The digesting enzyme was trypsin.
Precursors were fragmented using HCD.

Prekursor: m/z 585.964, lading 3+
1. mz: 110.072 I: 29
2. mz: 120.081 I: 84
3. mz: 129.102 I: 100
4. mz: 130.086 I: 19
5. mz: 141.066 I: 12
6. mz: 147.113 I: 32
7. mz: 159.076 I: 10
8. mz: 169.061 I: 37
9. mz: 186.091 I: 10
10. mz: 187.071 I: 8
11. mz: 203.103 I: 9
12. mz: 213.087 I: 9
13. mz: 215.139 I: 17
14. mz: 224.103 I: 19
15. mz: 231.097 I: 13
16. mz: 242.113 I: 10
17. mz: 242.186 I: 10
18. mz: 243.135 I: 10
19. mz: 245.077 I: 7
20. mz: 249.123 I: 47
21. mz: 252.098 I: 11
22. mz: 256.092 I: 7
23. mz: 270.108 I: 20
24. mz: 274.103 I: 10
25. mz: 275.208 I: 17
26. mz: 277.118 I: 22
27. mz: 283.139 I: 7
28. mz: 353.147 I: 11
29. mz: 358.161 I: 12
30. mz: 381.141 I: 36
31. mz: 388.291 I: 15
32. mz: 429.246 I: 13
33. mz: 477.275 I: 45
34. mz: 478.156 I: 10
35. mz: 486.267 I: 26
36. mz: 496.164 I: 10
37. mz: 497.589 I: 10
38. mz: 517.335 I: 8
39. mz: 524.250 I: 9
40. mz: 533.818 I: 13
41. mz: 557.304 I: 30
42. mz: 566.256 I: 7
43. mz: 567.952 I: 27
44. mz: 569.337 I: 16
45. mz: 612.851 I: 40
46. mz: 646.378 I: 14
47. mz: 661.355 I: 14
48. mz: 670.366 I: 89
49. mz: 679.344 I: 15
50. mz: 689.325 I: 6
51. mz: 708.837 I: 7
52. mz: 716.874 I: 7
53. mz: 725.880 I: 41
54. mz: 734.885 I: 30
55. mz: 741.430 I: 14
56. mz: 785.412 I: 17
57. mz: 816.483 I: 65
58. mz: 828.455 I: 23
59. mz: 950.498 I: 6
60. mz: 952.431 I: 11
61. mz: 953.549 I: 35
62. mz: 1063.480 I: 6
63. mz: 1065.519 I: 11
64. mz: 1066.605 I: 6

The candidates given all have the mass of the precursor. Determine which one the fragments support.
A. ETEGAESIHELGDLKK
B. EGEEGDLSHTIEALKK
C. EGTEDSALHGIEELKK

The peptide is EGTEDSALHGIEELKK (C).

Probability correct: 99%
Ion assignments:
y1: 147.113
y2: 275.208
y3: 388.291
y4: 517.335
y5: 646.378
y7: 816.483
y8: 953.549
y8(2+): 477.275
y9(2+): 533.818
y10(2+): 569.337
y11(2+): 612.851
y12(2+): 670.366
y13(2+): 734.885
y14(2+): 785.412
b2: 187.071
y1-H2O: 129.102
y1-NH3: 130.086
y12-H2O(2+): 661.355
y13-H2O(2+): 725.880
b2-H2O: 169.061
b3-H2O: 270.108
a2: 159.076
TE-CO internal: 203.103
TE-H2O internal: 213.087
IE-CO internal: 215.139
TE internal: 231.097
LK internal: 242.186
IE internal: 243.135
ED internal: 245.077
DSA-H2O internal: 256.092
DSA internal: 274.103
Imm-H: 110.072